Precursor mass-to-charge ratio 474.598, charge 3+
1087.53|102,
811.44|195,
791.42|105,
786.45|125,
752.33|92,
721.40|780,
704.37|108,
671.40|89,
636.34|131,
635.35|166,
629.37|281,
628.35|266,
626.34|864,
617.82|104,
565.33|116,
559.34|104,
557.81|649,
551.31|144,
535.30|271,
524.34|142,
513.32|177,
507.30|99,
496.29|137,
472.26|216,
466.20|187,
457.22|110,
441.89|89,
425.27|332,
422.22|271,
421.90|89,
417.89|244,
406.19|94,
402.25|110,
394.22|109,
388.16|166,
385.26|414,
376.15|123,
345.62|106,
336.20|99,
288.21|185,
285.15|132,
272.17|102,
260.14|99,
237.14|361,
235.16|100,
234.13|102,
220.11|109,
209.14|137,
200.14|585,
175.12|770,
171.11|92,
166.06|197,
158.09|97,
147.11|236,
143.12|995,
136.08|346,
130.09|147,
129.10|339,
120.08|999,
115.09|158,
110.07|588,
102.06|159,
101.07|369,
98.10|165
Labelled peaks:
y1+: 175.12
y4+: 472.26
y7+: 811.44
y9++: 557.81
y10++: 626.34
b1+: 171.11
y1-NH3+: 158.09
y10-NH3++: 617.82
b9-NH3++: 551.31
a1+: 143.12
internal RPEL: 496.29
immonium E: 102.06
immonium H: 110.07
immonium F: 120.08
Best candidate: (+57.02)-IHFRPELPAER, probability 0.75
Observed mass: 1420.772 Da

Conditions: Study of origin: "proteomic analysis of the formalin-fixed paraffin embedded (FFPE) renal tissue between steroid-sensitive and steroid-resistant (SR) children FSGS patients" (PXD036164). The sample was prepared from Homo sapiens. FFPE sections deparaffinized (xylene, ethanol series), lysed/reduced/alkylated at 99°C, trypsin digested, C18 desalted; EASY-nLC 1200 C18 75 min gradient on Q Exactive HF-X, DDA, HCD. Experimental condition: material: kidney biopsy, formalin-fixed paraffin-embedded; clinical group: focal segmental glomerulosclerosis (children). Peptides were generated by digestion with trypsin. The fragments were produced by HCD.